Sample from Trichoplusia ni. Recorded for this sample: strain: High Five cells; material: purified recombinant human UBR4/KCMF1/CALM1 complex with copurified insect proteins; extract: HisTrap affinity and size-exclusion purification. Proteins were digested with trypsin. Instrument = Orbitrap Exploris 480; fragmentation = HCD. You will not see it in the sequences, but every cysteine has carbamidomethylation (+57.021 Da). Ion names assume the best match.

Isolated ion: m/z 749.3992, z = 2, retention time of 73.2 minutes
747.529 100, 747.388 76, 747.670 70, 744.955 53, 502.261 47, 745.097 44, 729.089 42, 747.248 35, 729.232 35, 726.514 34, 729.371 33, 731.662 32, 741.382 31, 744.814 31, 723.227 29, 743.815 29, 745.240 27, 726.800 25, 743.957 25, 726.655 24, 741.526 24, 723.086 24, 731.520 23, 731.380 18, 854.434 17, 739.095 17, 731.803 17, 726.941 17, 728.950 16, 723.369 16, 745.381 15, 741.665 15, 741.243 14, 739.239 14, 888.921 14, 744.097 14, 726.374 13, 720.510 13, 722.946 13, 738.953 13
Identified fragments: b7 741.382, b7-H2O 723.369
Peptide call: VHSNFGVLVPNSGK[+43.0058]
Match confidence: 0.35